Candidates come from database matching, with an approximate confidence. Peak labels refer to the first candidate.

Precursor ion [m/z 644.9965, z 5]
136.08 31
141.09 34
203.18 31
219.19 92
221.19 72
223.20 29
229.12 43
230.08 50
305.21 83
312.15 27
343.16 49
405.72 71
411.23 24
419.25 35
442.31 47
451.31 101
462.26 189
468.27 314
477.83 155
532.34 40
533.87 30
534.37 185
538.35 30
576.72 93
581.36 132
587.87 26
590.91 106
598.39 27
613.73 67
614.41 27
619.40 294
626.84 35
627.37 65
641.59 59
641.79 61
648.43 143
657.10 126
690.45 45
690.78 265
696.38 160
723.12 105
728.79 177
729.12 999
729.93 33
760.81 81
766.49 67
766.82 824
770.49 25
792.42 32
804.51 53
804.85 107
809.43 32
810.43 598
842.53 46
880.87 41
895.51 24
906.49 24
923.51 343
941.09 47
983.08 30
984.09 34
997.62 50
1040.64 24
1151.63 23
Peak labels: Y immonium 136.08; internal ID 229.12; internal DN 230.08; cleaved tag 305.21; internal IDN 343.16; y2^2+ 442.31; y1 451.31; b1 468.27; y3^2+ 477.83; y4^2+ 534.37; y7^3+ 576.72; b2 581.36; y5^2+ 590.91; y8^3+ 619.40; p-NH3^5+ 641.59; p-NH3^5+ 13C 641.79; y6^2+ 648.43; y9^3+ 657.10; y10^3+ 690.78; b3 696.38; y11^3+ 729.12; y12^3+ 766.82; b4-H2O 792.42; y13^3+ 804.51; y13^3+ 13C 804.85; b4 810.43; y14^3+ 842.53; y15^3+ 880.87; a5 895.51; b5-NH3 906.49; b5 923.51; b7 1151.63
Interpretation: (itraq8)-YIDNLLDTIQK(itraq8)DLLAK(itraq8)K(itraq8)
Confidence in the match: secure, 99%
Modifications: an iTRAQ 8-plex tag on the N-terminus, an iTRAQ 8-plex tag on K11, an iTRAQ 8-plex tag on K16 and an iTRAQ 8-plex tag on K17 | Intensity explained: 77% | Backbone bonds with an ion: 16 of 16 | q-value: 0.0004 | Protein's organism: Phaeodactylum tricornutum | Order taken from the database: none

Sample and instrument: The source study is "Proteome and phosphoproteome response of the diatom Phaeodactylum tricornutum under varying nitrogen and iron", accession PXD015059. The sample derives from Phaeodactylum tricornutum. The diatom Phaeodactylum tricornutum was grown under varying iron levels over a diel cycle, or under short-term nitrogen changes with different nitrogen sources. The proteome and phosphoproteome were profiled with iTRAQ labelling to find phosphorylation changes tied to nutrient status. Experimental condition: material: cells. Digestion enzyme: trypsin. Acquired on LTQ Orbitrap Velos.